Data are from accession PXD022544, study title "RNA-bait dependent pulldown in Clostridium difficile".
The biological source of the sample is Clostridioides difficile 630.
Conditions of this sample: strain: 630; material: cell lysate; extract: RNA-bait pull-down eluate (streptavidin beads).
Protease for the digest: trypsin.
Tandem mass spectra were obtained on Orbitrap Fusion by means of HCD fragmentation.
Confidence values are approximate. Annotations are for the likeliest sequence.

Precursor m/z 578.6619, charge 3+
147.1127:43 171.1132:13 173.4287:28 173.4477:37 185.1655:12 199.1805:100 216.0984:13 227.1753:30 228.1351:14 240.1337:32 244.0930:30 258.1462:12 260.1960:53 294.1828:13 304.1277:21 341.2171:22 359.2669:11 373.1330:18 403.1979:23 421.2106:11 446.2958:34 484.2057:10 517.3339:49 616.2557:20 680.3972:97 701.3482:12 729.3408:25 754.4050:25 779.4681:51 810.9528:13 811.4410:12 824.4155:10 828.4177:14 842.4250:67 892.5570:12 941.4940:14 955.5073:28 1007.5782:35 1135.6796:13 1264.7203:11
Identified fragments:
| m/z | ion |
|---|---|
| 147.11 | y1 +K |
| 260.20 | y2 +I |
| 359.27 | y3 +V |
| 446.30 | y4 +S |
| 517.33 | y5 +A |
| 680.40 | y6 +Y |
| 779.47 | y7 +V |
| 892.56 | y8 +I |
| 1007.58 | y9 +D |
| 1135.68 | y10 +K |
| 1264.72 | y11 +E |
| 754.41 | y13(2+) +NE |
| 810.95 | y14(2+) +L |
| 227.18 | b2 +IL |
| 341.22 | b3 +N |
| 842.43 | b7 |
| 955.51 | b8 +I |
| 824.42 | b7-H2O |
| 199.18 | a2 |
| 216.10 | internal-NE-CO |
| 228.14 | internal-LN |
| 240.13 | internal-EK-H2O |
| 244.09 | internal-NE |
| 258.15 | internal-EK |
| 373.13 | internal-NEE |
| 421.21 | internal-VYAS |
Peptide call: ILNEEKDIVYASVIK [99%]
PTMs: none
Formula: C79H132N18O25
Calculated monoisotopic mass: 1732.9611 Da
Share of listed intensity explained: 77%
Protein's organism: Clostridioides difficile